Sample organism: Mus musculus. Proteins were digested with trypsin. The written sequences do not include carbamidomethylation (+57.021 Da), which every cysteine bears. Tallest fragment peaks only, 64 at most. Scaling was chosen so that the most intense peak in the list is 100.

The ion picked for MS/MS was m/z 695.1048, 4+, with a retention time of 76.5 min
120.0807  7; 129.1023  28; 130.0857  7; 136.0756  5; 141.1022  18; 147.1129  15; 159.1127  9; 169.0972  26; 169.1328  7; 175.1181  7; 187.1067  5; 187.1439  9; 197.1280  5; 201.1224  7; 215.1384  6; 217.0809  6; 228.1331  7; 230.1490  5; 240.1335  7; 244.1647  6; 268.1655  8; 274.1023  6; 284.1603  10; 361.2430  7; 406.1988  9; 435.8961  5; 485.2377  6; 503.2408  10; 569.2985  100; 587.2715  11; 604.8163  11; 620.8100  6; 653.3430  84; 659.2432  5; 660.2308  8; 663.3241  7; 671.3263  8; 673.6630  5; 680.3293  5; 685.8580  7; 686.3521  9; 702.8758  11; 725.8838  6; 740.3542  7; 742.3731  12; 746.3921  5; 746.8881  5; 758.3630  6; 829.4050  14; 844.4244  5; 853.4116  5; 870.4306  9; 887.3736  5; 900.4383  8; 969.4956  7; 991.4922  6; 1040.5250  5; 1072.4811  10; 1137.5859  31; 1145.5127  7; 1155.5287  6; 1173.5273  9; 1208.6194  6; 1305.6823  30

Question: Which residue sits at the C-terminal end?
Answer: K, that is, lysine.

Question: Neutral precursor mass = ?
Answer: The calculation (m/z − 1.00728) × 4 returns 2776.390 Da.

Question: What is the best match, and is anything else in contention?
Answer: TKGDTPASAAGDTLSVPAPAVQHEDTIK
Confidence: 99%
Also possible: none

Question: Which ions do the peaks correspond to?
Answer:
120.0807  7 [?]; 129.1023  28 [y1-H2O]; 130.0857  7 [y1-NH3]; 136.0756  5 [?]; 141.1022  18 [int PA-CO]; 147.1129  15 [y1]; 159.1127  9 [int SV-CO]; 169.0972  26 [int PA]; 169.1328  7 [int VP-CO]; 175.1181  7 [?]; 187.1067  5 [int SV]; 187.1439  9 [int TL-CO]; 197.1280  5 [int VP]; 201.1224  7 [int LS]; 215.1384  6 [int TL]; 217.0809  6 [int DT]; 228.1331  7 [int VQ]; 230.1490  5 [b2]; 240.1335  7 [int APA]; 244.1647  6 [?]; 268.1655  8 [int VPA]; 274.1023  6 [int GDT]; 284.1603  10 [int SVP]; 361.2430  7 [y3]; 406.1988  9 [b9-H2O++]; 435.8961  5 [y12+++]; 485.2377  6 [b5-H2O]; 503.2408  10 [b5]; 569.2985  100 [y10++]; 587.2715  11 [b13++]; 604.8163  11 [y11++]; 620.8100  6 [?]; 653.3430  84 [y12++]; 659.2432  5 [?]; 660.2308  8 [?]; 663.3241  7 [?]; 671.3263  8 [b7]; 673.6630  5 [?]; 680.3293  5 [?]; 685.8580  7 [?]; 686.3521  9 [?]; 702.8758  11 [y13++]; 725.8838  6 [?]; 740.3542  7 [b8-H2O]; 742.3731  12 [y6]; 746.3921  5 [y14++]; 746.8881  5 [y14++ iso1]; 758.3630  6 [b8]; 829.4050  14 [b9]; 844.4244  5 [?]; 853.4116  5 [y7-NH3]; 870.4306  9 [y7]; 887.3736  5 [?]; 900.4383  8 [b10]; 969.4956  7 [y8]; 991.4922  6 [?]; 1040.5250  5 [y9]; 1072.4811  10 [b12]; 1137.5859  31 [y10]; 1145.5127  7 [?]; 1155.5287  6 [b13-H2O]; 1173.5273  9 [b13]; 1208.6194  6 [y11]; 1305.6823  30 [y12]

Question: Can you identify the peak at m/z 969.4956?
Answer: m/z 969.4956 is y8: the last 8 residues (VQHEDTIK), charge 1+.

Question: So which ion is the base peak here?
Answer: m/z 569.2985 is assigned as y10++, that is, the last 10 residues (PAVQHEDTIK), charge 2+.

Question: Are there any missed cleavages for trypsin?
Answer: Yes, 1: after K2.